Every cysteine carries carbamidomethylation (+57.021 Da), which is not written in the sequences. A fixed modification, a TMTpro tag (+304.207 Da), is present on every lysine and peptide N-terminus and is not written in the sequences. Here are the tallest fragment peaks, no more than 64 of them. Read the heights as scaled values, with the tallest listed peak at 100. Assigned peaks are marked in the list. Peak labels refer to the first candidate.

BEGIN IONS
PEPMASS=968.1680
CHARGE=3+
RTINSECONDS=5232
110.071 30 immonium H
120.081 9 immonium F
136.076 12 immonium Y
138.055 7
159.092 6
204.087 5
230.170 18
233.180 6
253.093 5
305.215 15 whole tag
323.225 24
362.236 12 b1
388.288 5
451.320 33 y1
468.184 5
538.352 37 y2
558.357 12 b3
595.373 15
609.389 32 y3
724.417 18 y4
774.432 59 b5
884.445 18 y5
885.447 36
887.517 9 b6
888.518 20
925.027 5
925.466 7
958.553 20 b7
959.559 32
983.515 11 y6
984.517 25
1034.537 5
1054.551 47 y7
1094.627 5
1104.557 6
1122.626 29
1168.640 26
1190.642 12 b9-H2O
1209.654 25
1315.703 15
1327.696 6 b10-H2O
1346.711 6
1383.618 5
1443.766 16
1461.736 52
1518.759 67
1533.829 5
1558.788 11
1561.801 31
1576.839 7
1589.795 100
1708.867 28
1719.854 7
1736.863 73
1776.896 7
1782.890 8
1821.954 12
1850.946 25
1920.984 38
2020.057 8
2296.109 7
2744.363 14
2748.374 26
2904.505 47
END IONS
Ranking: {"GPVTDLAYSHDGAFLAVCDASK": "99%"}
Calculated monoisotopic mass: 2901.4828 Da
Cleavages seen: 12 of 21
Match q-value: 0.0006
Protein: WD repeat-containing protein 1 (Wdr1, Q5RKI0)
Position in protein: 490-511
Protein's organism: Rattus norvegicus
Precursor neutral mass: 2901.482 Da
Residues the ladder does not order: P2-V3, T4-D5, Y8-L15

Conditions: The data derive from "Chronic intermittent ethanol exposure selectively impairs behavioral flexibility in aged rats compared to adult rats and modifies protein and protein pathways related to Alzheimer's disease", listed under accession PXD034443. The biological material was derived from Rattus norvegicus. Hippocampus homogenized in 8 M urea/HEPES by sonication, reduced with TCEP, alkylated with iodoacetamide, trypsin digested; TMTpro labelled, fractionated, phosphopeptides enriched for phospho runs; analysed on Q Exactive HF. Sample conditions: material: hippocampus; time: young adult (8 weeks old at start); tmt mix: ethanol gavage and water gavage rats; fraction: 8. Digestion of the proteins employed trypsin. Spectra from Q Exactive HF.